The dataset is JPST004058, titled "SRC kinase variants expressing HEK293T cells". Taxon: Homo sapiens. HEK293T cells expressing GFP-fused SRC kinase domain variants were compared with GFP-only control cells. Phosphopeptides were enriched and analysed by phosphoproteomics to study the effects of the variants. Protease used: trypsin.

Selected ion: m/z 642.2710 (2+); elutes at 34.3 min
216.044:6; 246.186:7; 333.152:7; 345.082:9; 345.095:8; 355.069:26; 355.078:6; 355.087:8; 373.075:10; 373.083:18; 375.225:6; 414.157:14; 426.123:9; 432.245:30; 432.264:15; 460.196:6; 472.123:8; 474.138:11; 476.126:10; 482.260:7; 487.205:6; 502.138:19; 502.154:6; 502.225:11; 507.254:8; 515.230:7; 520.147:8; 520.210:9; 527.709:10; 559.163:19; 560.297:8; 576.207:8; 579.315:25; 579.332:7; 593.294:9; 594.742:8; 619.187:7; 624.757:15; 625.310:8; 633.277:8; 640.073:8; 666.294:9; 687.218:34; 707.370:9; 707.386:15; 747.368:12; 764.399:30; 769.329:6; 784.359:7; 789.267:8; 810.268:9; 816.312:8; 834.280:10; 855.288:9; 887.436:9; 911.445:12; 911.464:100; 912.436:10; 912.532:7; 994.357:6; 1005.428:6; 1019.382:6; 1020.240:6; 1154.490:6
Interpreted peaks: 375.225 -> y3, 432.245 -> y4, 579.315 -> y5, 707.370 -> y6, 764.399 -> y7, 911.464 -> y8, 1154.490 -> y9, 373.083 -> b2, 520.147 -> b3, 747.368 -> y7-NH3, 355.069 -> b2-H2O, 502.138 -> b3-H2O, 559.163 -> b4-H2O, 687.218 -> b5-H2O, 834.280 -> b6-H2O, 345.082 -> a2, 593.294 -> precursor-H3PO4 2+, 633.277 -> precursor-H2O 2+, 216.044 -> imm(Y(ph))
Shortlist:
1. EY[Phospho]FGQFGEVK	confident, 99%
Monoisotopic mass: 1282.5271 Da | Mass error: +0.3 ppm | Backbone bonds with an ion: 7 of 9 | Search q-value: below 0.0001 | From protein: RNA-binding protein Musashi homolog 1 (MSI1, O43347) | Taxon: Homo sapiens | Observed mass: 1282.527 Da | Order not shown by the fragments: E8-K10